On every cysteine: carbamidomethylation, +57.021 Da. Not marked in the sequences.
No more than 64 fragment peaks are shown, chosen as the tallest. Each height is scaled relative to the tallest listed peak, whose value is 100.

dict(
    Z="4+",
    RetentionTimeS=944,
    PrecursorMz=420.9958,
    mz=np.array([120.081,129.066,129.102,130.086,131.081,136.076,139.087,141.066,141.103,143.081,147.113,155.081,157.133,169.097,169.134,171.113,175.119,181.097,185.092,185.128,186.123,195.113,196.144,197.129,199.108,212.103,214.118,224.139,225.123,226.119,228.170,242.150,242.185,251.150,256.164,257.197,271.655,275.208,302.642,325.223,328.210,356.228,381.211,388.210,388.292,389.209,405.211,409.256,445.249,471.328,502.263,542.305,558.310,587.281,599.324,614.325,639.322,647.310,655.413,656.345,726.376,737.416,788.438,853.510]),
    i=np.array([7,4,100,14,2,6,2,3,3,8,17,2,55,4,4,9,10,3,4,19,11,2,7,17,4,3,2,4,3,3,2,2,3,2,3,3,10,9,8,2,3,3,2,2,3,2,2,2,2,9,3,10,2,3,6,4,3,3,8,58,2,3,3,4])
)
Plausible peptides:
1) IAAASANKTPTPSPVKK (prob. 0.99)
PTMs: none
Formula: C74H129N21O23
Theoretical neutral mass: 1679.9570 Da
Cleavages seen: 7 of 16
Source protein: Expressed conserved protein (A0A068Y743)
Residues whose order the peaks leave open: I1-A2, A4-T9, P10-T11, P12-S13, P14-V15
Identified fragments: {"y1-H2O": 129.102, "y1-NH3": 130.086, "y1": 147.113, "a2": 157.133, "b2": 185.128, "internal AAA": 214.118, "a3": 228.170, "b3": 256.164, "y2-H2O": 257.197, "y2": 275.208, "internal PVK": 325.223, "y6 2+": 328.210, "internal PSPV": 381.211, "y4": 471.328, "y6": 655.413, "y8": 853.510}

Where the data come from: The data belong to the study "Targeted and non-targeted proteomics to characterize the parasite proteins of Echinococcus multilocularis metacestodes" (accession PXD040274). Species sampled: Echinococcus multilocularis. Digestion enzyme: trypsin. Fragmentation = HCD.